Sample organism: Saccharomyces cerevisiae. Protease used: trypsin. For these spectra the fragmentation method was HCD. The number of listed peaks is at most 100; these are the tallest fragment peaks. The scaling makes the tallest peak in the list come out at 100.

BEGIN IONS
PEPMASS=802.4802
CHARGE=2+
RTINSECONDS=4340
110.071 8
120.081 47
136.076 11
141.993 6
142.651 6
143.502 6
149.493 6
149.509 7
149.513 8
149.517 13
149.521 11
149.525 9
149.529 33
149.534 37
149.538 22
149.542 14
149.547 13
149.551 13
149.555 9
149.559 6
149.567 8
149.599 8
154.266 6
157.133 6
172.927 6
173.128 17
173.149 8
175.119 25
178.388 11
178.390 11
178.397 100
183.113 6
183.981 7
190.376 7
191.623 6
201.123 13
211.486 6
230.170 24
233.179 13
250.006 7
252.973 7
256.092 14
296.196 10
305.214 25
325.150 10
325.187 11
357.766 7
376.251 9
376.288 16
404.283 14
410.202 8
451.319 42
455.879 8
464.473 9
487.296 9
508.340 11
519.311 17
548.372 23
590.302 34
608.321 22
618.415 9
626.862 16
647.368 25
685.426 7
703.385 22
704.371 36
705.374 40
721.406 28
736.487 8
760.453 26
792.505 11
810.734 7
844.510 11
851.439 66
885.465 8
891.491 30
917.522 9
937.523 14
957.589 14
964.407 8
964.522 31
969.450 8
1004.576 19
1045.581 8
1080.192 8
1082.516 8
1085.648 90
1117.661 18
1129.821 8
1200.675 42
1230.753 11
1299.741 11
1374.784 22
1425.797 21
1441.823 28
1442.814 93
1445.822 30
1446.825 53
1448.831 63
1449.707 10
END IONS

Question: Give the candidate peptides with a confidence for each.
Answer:
1) [+304.2071]-VDQLMLIIQAR, probability 99%

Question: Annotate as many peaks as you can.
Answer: 175.119 y1, 305.214 cleaved tag, 376.288 a1, 404.283 b1, 487.296 y4, 519.311 b2, 647.368 b3, 760.453 b4, 844.510 y7, 891.491 b5, 957.589 y8, 1004.576 b6, 1085.648 y9, 1117.661 b7, 1200.675 y10, 1230.753 b8

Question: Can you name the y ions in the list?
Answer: y1, y4, y7, y8, y9 and y10.

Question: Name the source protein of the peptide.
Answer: Transcription factor AZF1 (AZF1, P41696), residues 533 to 543.

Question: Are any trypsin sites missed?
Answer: It has none.

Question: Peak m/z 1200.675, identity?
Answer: It is y10 at m/z 1200.675: the last 10 residues (DQLMLIIQAR), charge 1+.